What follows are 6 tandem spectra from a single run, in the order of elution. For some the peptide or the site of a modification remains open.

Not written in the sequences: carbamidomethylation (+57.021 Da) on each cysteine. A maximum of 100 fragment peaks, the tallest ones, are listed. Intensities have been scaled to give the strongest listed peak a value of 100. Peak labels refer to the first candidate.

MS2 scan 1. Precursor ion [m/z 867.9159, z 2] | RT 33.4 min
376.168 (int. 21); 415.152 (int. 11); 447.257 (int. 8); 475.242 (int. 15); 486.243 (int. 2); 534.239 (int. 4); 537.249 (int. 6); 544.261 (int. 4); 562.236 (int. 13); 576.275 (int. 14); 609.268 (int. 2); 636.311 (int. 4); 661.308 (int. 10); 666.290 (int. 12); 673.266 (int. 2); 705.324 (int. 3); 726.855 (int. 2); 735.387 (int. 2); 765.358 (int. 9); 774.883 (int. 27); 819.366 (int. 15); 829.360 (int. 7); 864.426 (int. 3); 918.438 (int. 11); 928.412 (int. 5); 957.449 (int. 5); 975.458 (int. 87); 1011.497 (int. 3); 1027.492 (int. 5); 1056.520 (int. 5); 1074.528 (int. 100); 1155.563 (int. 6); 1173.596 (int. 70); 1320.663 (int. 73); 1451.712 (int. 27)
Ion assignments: 1074.528 = y9, 975.458 = y8, 1320.663 = y11, 1173.596 = y10, 1451.712 = y12, 774.883 = y13^2+, 376.168 = PMF internal, 819.366 = y6, 475.242 = PMFV internal, 576.275 = y4, 562.236 = b5, 918.438 = y7, 661.308 = b6, 1056.520 = y9-H2O, 957.449 = y8-H2O, 534.239 = a5, 705.324 = y5
First choice: DAPMFVVGVNEHEYK
Certainty: 0.99
Mods: none | Molecular formula: C78H115N19O24S

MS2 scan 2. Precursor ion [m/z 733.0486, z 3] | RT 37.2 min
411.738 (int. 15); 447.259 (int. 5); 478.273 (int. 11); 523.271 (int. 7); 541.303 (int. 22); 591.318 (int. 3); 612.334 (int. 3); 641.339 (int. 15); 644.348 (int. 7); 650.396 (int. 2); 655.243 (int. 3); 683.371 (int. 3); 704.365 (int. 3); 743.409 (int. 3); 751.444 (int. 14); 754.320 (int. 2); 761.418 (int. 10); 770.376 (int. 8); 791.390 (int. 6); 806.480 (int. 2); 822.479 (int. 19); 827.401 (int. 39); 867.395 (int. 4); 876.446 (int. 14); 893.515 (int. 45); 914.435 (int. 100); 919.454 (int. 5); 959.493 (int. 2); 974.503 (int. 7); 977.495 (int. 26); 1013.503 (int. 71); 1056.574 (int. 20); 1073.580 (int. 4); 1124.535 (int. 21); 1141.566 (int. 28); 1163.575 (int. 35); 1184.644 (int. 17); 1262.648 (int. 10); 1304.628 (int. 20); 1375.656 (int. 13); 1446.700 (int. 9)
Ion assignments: 914.435 = y8, 1013.503 = y9, 893.515 = b9, 827.401 = y7, 1141.566 = y10, 977.495 = y18^2+, 541.303 = b5, 1124.535 = y10-NH3, 1056.574 = b10, 1304.628 = y11, 822.479 = b8, 1184.644 = b11, 641.339 = y5, 411.738 = b8^2+, 876.446 = y16-H2O^2+, 751.444 = b7, 1375.656 = y12, 478.273 = y4, 1446.700 = y13, 770.376 = y6, 644.348 = PIAAYQ internal, 447.259 = b9^2+
First choice: DKSPLPIAAYQVSGEYSMIK
Certainty: 0.99
Mods: none | Molecular formula: C99H157N23O31S

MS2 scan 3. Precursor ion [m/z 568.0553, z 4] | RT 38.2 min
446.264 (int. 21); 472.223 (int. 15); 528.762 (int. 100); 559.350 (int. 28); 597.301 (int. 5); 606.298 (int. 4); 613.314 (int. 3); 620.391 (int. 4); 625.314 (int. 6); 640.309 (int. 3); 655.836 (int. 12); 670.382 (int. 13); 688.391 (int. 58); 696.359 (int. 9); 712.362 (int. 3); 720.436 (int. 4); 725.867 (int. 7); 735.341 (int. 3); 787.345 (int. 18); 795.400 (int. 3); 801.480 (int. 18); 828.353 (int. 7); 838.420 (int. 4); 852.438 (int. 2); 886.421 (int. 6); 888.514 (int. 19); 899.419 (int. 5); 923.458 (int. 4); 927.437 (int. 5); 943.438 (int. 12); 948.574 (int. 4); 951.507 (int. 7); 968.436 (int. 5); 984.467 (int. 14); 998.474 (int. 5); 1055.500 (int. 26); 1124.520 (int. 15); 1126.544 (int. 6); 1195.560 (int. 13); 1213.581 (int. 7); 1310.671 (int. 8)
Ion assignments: 688.391 = y6, 559.350 = y5, 446.264 = y4, 888.514 = y8, 801.480 = y7, 670.382 = y6-H2O, 655.836 = b15^2+, 1310.671 = b15, 725.867 = b17-H2O^2+, 951.507 = b10, 838.420 = b9
First choice: VGVAGVMSHISTGGGASLELLEGK
Certainty: 0.90
Mods: none | Molecular formula: C97H165N27O33S

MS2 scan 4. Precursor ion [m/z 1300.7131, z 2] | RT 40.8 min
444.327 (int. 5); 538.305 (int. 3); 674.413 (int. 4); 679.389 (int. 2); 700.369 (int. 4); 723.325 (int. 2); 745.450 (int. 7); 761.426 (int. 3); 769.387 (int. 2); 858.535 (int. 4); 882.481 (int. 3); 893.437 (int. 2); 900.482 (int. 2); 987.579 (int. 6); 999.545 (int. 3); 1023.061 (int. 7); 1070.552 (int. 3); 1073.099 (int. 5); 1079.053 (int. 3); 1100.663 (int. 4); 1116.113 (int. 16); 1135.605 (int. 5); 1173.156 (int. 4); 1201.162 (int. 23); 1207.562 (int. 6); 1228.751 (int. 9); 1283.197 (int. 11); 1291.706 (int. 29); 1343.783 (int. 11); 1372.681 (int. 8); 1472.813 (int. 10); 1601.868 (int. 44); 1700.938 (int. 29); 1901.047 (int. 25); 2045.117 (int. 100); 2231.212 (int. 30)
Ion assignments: 2045.117 = y19, 1601.868 = y14, 2231.212 = y21, 1291.706 = p-H2O^2+, 1700.938 = y15, 1901.047 = y17, 1201.162 = y23^2+, 1116.113 = y21^2+, 1343.783 = y12, 1472.813 = y13, 1228.751 = y11, 1372.681 = b14, 745.450 = y7, 1023.061 = y19^2+, 987.579 = y9, 1135.605 = b22^2+, 858.535 = y8, 1100.663 = y10, 674.413 = y6, 700.369 = b8, 882.481 = b10-H2O, 1079.053 = b21^2+, 538.305 = b6-H2O, 1070.552 = b21-NH3^2+, 999.545 = b11, 900.482 = b10, 769.387 = b9-H2O
First choice: AQGLSVGSSLVEEDKLELATELLAK
Certainty: 0.99
Mods: none | Molecular formula: C113H194N28O41 | Protein: Phosphoglycerate kinase 1, chloroplastic (PGK1, Q9LD57) | Organism: Arabidopsis thaliana

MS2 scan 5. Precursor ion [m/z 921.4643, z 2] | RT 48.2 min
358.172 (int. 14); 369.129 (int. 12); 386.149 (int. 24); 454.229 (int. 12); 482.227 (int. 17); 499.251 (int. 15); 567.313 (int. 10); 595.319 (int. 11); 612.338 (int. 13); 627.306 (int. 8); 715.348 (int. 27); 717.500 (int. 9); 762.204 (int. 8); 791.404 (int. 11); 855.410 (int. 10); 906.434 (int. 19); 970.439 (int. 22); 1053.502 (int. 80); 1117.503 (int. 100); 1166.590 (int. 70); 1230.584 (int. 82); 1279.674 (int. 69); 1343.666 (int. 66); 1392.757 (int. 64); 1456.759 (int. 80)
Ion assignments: 1117.503 = y9, 1230.584 = y10, 1456.759 = y12, 1053.502 = y9-CH4SO, 1166.590 = y10-CH4SO, 1279.674 = y11-CH4SO, 1343.666 = y11, 1392.757 = y12-CH4SO, 970.439 = y8, 906.434 = y8-CH4SO, 482.227 = b5-NH3, 499.251 = b5, 612.338 = b6, 595.319 = b6-NH3, 791.404 = y7-CH4SO, 855.410 = y7
First choice: DNGVLLIFDEVM(+15.99)TGFR
Certainty: 0.90
Mods: oxidation on M12 | Molecular formula: C82H128N20O26S

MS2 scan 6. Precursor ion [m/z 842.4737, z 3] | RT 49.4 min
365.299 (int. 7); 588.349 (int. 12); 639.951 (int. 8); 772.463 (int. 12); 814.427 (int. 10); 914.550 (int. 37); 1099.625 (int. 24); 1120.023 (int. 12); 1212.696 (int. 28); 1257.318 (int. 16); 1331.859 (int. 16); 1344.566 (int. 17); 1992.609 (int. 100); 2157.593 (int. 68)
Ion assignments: 914.550 = y9, 1212.696 = y12, 1099.625 = y11, 588.349 = y5, 772.463 = y7, 814.427 = b9
First choice: VLSGESGAIADSLILNAAAALLVSNR
Certainty: 0.60

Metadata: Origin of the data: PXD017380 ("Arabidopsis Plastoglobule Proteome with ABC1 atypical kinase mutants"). The sample derives from Arabidopsis thaliana. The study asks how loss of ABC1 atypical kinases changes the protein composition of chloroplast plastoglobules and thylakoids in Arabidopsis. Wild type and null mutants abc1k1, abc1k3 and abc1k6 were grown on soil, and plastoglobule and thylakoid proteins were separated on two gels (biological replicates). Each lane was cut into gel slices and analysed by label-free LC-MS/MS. Experimental condition: strain: Col-0; time: 2.5 weeks growth; medium: soil, 16 hour photoperiod. Digestion was done with trypsin. MS instrument: Q Exactive.